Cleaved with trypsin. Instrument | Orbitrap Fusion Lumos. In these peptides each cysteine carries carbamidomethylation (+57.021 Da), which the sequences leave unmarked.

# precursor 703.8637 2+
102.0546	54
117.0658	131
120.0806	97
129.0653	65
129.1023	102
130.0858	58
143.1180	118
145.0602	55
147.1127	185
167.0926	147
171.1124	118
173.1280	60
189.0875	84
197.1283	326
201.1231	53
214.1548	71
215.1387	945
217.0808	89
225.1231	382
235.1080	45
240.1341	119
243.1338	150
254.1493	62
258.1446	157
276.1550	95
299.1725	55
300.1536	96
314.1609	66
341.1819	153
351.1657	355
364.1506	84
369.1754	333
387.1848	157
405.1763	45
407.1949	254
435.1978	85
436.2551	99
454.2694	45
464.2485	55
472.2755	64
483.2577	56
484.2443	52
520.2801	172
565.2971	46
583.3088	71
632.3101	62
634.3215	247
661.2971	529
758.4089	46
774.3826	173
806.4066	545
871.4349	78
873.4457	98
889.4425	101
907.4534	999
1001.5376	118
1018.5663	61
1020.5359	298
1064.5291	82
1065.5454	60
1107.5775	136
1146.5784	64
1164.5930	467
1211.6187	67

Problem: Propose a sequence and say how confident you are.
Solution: ELGSLTTANLMEK - firm

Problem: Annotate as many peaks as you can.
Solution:
102.0546 → a1
117.0658 → int GS-CO
129.1023 → y1-H2O
130.0858 → y1-NH3
143.1180 → int LG-CO
145.0602 → int GS
147.1127 → y1
171.1124 → int LG
173.1280 → int SL-CO
201.1231 → int SL
215.1387 → a2
225.1231 → b2-H2O
243.1338 → b2
258.1446 → y2-H2O
276.1550 → y2
299.1725 → int ANL
300.1536 → b3
369.1754 → b4-H2O
387.1848 → b4
407.1949 → y3
520.2801 → y4
583.3088 → b6-H2O
634.3215 → y5
806.4066 → y7
889.4425 → y8-H2O
907.4534 → y8
1020.5359 → y9
1107.5775 → y10
1146.5784 → y11-H2O
1164.5930 → y11

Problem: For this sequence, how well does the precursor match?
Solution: From the calculated m/z, 703.8634, an error of +0.4 ppm follows.

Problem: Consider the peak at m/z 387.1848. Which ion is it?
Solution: The annotation at m/z 387.1848 is b4, which stands for the first 4 residues (ELGS), charge 1+.

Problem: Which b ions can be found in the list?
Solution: b2, b3 and b4.